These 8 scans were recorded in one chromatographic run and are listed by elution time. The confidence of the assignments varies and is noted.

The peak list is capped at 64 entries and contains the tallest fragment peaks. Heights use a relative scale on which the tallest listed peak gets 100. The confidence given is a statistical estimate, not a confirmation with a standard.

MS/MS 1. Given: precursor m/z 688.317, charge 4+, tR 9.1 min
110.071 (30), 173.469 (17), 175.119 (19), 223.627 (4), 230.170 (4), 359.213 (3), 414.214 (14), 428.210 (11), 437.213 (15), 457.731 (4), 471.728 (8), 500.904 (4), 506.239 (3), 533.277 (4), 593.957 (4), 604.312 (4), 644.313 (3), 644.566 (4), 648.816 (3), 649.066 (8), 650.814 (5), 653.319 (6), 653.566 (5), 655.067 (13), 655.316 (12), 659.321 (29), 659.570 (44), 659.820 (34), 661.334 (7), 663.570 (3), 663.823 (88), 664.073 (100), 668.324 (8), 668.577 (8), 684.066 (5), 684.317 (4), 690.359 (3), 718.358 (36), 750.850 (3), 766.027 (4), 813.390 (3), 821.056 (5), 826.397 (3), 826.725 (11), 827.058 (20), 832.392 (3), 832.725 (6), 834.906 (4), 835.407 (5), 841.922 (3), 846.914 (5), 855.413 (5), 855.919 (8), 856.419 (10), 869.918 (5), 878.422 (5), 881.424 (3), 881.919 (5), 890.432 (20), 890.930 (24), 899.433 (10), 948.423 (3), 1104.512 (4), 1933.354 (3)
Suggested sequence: (tmt)-ESSAGGHSSNNSRPIS(ph)PSAGDRDR
Assignment confidence: weak, 55%
Not ruled out: (tmt)-ESSAGGHSS(ph)NNSRPISPSAGDRDR - very weak, 25%; (tmt)-ESSAGGHSSNNS(ph)RPISPSAGDRDR - very weak, 5%; another sequence or form - very weak, 15%
Fragment assignments, assuming the first:
110.071  Imm-H
175.119  y1
223.627  y3^2
230.170  intact tag
359.213  b1
428.210  b7^2
437.213  y8^2
471.728  b8^2
500.904  b13^3
506.239  b9-H2O^2
533.277  b3
604.312  b4
661.334  b5
663.823  prec-H3PO4^4
664.073  prec-H3PO4^4 isotope
684.066  prec-NH3^4
684.317  prec-NH3^4 isotope
690.359  a6
718.358  b6
750.850  b13^2
846.914  b15-H2O^2
855.413  b7
855.919  b15^2
856.419  b15^2 isotope
890.432  b16-H3PO4^2
890.930  b16-H3PO4^2 isotope
899.433  y17-H3PO4^2
948.423  y17^2

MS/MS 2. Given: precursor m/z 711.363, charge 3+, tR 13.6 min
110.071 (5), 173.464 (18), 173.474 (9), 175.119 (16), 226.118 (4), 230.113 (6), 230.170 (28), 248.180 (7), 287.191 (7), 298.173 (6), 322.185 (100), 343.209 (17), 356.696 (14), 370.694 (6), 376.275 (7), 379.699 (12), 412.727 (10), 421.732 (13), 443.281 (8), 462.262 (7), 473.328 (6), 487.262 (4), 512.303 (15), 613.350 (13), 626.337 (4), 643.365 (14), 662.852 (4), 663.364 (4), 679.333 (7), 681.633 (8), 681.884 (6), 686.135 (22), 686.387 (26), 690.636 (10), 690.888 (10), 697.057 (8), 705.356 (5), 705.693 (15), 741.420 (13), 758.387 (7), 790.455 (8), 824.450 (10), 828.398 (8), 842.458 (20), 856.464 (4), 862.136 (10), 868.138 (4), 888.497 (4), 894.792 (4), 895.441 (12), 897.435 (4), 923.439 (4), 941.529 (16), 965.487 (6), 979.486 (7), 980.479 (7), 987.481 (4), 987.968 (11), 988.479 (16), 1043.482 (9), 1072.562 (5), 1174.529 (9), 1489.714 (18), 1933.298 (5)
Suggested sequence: (tmt)-GPQTQTVMSQSN(deam)GSRPAR
Assignment confidence: very strong, 99%
Not ruled out: nothing close
Intensity explained: 55%
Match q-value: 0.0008
Fragment assignments:
175.119  y1
226.118  internal PQ
230.113  internal QT
230.170  intact tag
287.191  b1
322.185  y6^2
343.209  y3
370.694  y7-H2O^2
379.699  y7^2
512.303  b3
613.350  b4
626.337  y6-NH3
643.365  y6
705.356  prec-H2O^3
705.693  prec-NH3^3
758.387  y7
824.450  b6-H2O
828.398  y8-NH3
842.458  b6
895.441  b15^2
923.439  y17^2
941.529  b7
979.486  b17^2
1043.482  y10-NH3
1072.562  b8
1174.529  y11-NH3
1489.714  b12

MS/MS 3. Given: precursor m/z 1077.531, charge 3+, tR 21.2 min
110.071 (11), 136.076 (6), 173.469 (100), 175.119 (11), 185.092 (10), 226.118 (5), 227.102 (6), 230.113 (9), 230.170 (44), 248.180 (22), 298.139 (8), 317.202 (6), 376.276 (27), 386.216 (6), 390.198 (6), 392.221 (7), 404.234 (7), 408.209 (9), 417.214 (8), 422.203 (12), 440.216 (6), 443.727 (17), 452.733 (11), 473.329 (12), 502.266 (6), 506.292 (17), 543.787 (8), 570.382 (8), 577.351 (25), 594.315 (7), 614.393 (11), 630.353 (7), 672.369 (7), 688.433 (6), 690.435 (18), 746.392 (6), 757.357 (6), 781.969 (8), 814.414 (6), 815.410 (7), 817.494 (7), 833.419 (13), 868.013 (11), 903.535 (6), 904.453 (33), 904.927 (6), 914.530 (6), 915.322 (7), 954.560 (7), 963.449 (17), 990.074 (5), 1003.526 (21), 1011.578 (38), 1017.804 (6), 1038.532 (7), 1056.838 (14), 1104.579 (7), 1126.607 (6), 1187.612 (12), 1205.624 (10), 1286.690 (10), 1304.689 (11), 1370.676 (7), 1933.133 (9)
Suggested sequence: (tmt)-SSPSTGSAVTTVPEAEEDEDPSHLSNK(tmt) picked at isotope +1
Assignment confidence: very strong, 99%
Not ruled out: nothing close
Intensity explained: 48%
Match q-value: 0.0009
Fragment assignments:
110.071  Imm-H
185.092  internal SP
227.102  internal PE
230.170  intact tag
298.139  internal PEA
317.202  b1
376.276  y1
404.234  b2
506.292  y7^2
577.351  y3
690.435  y4
746.392  b6
815.410  b7-H2O
833.419  b7
904.453  b8
914.530  y6
963.449  y15^2
1003.526  b9
1011.578  y7
1104.579  b10
1126.607  y8
1187.612  b11-H2O
1205.624  b11
1286.690  b12-H2O
1304.689  b12
1370.676  y10

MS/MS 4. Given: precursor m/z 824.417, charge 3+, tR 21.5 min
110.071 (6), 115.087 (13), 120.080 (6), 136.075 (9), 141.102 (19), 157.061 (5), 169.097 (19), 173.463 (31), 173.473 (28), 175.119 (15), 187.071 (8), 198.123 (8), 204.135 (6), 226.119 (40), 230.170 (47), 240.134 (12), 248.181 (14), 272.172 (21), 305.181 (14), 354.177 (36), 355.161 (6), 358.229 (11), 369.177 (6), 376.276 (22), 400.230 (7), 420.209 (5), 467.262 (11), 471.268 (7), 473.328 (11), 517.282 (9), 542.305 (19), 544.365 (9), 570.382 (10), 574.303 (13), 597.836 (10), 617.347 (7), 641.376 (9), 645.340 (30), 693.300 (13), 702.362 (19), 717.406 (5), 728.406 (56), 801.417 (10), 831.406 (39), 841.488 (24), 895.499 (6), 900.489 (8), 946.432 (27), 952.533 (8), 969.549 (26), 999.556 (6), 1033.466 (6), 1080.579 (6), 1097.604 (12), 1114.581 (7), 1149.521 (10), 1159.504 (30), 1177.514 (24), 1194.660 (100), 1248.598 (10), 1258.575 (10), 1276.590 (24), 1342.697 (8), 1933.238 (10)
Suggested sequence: (tmt)-EASGAGEN(deam)SGSVPQQISVAAQPR picked at isotope +1
Assignment confidence: strong, 90%
Not ruled out: nothing close
Intensity explained: 68%
Fragment assignments:
175.119  y1
187.071  internal GE
198.123  internal PQ-CO
226.119  internal PQ
230.170  intact tag
272.172  y2
354.177  internal PQQ
400.230  y3
467.262  internal PQQI
471.268  y4
517.282  b3
542.305  y5
574.303  b4
597.836  y11^2
617.347  a5
641.376  y6
645.340  b5
702.362  b6
728.406  y7
831.406  b7
841.488  y8
946.432  b8
969.549  y9
1033.466  b9
1080.579  y10-NH3
1097.604  y10
1149.521  a11
1159.504  b11-H2O
1177.514  b11
1194.660  y11
1248.598  a12
1258.575  b12-H2O
1276.590  b12

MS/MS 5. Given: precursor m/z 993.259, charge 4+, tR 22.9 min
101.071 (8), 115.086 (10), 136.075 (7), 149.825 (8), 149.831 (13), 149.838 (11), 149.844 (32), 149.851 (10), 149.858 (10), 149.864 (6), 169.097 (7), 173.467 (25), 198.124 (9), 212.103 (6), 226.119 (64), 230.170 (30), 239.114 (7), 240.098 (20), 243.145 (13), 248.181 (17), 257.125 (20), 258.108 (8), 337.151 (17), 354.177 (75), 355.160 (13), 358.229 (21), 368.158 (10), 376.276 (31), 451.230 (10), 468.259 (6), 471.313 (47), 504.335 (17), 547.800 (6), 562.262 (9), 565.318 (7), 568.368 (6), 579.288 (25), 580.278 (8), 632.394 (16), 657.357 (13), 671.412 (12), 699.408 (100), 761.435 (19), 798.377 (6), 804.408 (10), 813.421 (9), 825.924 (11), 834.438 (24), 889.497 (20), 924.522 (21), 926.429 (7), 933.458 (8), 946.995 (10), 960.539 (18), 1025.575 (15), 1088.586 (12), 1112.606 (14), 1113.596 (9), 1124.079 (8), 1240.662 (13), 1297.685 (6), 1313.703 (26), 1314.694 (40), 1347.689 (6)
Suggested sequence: (tmt)-QLPMPQTSQQQQ(deam)VPQQPQPQQ(deam)PQQAQEQQK(tmt)
Assignment confidence: very weak, 10%
Not ruled out: (tmt)-QLPMPQTSQQQQ(deam)VPQQPQPQ(deam)QPQQAQEQQK(tmt) - very weak, 10%; (tmt)-QLPMPQTSQQQ(deam)QVPQQPQPQQ(deam)PQQAQEQQK(tmt) - very weak, 10%; (tmt)-QLPMPQTSQQQ(deam)QVPQQPQPQ(deam)QPQQAQEQQK(tmt) - very weak, 10%; another sequence or form - weak, 60%
Fragment assignments, assuming the first:
101.071  Imm-Q
198.124  internal PQ-CO
226.119  internal PQ
230.170  intact tag
257.125  internal QQ
258.108  internal QQ(deam)
354.177  internal PQQ
355.160  internal PQQ(deam)
358.229  b1
376.276  y1
451.230  internal PQQP
471.313  b2
504.335  y2
568.368  b3
579.288  internal PQQPQ
580.278  internal PQPQQ(deam)
632.394  y3
657.357  y9^2
671.412  a4
699.408  b4
761.435  y4
825.924  y12-NH3^2
834.438  y12^2
889.497  y5
924.522  b6
946.995  y14^2
960.539  y6
1025.575  b7
1088.586  y7
1112.606  b8
1240.662  b9
1313.703  y9

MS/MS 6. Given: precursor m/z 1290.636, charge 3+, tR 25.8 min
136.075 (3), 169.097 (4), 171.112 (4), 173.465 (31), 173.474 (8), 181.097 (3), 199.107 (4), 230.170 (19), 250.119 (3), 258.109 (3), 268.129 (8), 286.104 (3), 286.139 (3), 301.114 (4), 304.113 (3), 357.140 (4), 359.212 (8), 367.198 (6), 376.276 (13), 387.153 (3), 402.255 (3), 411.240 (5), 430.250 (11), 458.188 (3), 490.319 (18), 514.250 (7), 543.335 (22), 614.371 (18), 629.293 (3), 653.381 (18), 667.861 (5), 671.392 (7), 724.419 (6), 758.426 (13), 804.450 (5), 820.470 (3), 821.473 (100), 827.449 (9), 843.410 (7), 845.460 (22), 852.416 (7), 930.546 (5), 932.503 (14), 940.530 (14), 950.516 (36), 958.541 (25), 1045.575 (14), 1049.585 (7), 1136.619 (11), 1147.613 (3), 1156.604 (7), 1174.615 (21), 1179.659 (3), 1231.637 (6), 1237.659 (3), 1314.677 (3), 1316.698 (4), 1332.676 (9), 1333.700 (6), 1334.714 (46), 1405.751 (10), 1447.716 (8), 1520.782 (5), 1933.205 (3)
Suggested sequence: (tmt)-EAIAGSSISEGTN(deam)GQAVTSDTAADAPTSVEPAYNK(tmt) picked at isotope +1
Assignment confidence: strong, 90%
Not ruled out: nothing close
Intensity explained: 86%
Fragment assignments:
136.075  Imm-Y
169.097  internal AP
171.112  internal AV
181.097  internal PT-H2O
199.107  internal PT
230.170  intact tag
258.109  internal AAD
268.129  internal PTS-H2O
286.104  internal TSD-H2O
286.139  internal PTS
301.114  internal N(deam)GQ
304.113  internal TSD
359.212  b1
376.276  y1
402.255  a2
411.240  y5^2
430.250  b2
490.319  y2
514.250  internal PTSVE
543.335  b3
614.371  b4
653.381  y3
667.861  y10^2
671.392  b5
724.419  y4
758.426  b6
804.450  y5-NH3
821.473  y5
827.449  b7-H2O
845.460  b7
930.546  a8
932.503  y6-H2O
940.530  b8-H2O
950.516  y6
958.541  b8
1045.575  b9
1049.585  y7
1136.619  y8
1156.604  b10-H2O
1174.615  b10
1231.637  b11
1237.659  y9
1314.677  b12-H2O
1316.698  y10-H2O
1332.676  b12
1334.714  y10
1405.751  y11
1447.716  b13
1520.782  y12

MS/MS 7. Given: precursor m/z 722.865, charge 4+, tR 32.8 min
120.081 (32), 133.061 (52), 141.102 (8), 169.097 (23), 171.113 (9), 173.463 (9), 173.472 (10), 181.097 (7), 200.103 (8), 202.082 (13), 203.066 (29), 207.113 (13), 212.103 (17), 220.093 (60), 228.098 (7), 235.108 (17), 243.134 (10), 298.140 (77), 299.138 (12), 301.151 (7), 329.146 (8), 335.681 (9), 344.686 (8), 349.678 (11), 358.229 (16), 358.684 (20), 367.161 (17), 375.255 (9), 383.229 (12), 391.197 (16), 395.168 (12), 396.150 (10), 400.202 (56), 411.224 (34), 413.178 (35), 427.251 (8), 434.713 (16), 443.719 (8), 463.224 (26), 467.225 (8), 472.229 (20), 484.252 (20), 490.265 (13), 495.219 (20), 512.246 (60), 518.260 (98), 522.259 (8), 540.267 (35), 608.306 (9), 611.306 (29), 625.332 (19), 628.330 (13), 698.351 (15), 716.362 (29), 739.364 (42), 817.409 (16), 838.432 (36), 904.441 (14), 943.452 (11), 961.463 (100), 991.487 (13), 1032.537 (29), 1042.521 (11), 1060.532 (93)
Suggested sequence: (tmt)-GAC(cam)PTTSGVPAEIEAQVPNSNVIFSN
Assignment confidence: strong, 90%
Not ruled out: nothing close
Intensity explained: 73%
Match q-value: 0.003
Fragment assignments:
120.081  Imm-F
133.061  y1
141.102  internal PA-CO
169.097  internal PA
200.103  internal AQ
202.082  y2-H2O
203.066  y2-NH3
207.113  internal FS-CO
212.103  internal PN
220.093  y2
235.108  internal FS
243.134  internal EI
298.140  internal PAE
299.138  internal PNS
301.151  internal SNV
329.146  internal EAQ
358.229  b2
367.161  y3
411.224  internal PAEI
413.178  internal PNSN
463.224  y4-NH3
490.265  a3
512.246  internal PNSNV
518.260  b3
540.267  internal PAEIE
611.306  internal PAEIEA
625.332  internal PNSNVI
698.351  b5-H2O
716.362  b5
817.409  b6
904.441  b7
943.452  b8-H2O
961.463  b8
991.487  y9
1032.537  a9
1042.521  b9-H2O
1060.532  b9

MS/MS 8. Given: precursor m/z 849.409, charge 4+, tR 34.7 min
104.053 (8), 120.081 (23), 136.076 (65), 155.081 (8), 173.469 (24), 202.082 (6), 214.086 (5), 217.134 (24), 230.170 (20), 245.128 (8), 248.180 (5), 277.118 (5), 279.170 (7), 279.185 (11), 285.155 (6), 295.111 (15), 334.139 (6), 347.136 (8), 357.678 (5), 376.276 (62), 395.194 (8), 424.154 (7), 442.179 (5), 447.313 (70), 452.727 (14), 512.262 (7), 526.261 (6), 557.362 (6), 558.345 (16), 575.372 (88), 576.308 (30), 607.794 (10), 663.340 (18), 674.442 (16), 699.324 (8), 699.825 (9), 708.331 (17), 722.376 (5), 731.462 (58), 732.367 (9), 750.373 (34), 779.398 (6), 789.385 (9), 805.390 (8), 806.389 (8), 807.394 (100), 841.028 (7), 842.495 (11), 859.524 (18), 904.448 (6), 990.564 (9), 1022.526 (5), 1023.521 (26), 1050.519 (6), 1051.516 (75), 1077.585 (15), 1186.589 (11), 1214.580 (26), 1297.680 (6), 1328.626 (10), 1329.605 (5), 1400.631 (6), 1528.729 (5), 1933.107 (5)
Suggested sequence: (tmt)-AGTN(deam)SSGPFYNSLFM(ox)FEGYSMQGVQAK(tmt) picked at isotope +1
Assignment confidence: weak, 60%
Not ruled out: (tmt)-AGTN(deam)SSGPFYN(deam)SLFM(ox)FEGYSMQGVQAK(tmt) - very weak, 25%; another sequence or form - very weak, 15%
Fragment assignments, assuming the first:
104.053  Imm-M
120.081  Imm-F
136.076  Imm-Y
155.081  internal GP
202.082  internal NS
217.134  internal PF-CO
230.170  intact tag
245.128  internal PF
277.118  internal FE
285.155  internal QGV
295.111  internal FM(ox)
334.139  internal FEG
347.136  internal SMQ
376.276  y1
424.154  internal M(ox)FE
442.179  internal FM(ox)F
447.313  y2
557.362  y3-H2O
558.345  y3-NH3
575.372  y3
674.442  y4
731.462  y5
805.390  b7
806.389  b7 isotope
842.495  y6-NH3
859.524  y6
990.564  y7
1077.585  y8
1297.680  y10

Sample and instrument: The sample under study is from Thermochaetoides thermophila. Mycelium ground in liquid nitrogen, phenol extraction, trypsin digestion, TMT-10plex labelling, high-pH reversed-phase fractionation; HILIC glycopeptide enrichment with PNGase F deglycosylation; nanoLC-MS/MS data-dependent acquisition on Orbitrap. Sample conditions: strain: CGMCC 3.17990; material: mycelium; medium: CCM medium; time: 3 days growth; temperature: 30, 50 and 55 °C mixed in one TMT set; fraction: 2. Digestion of the proteins employed trypsin. Peptides were fragmented with HCD and the spectra were recorded on Q Exactive Plus.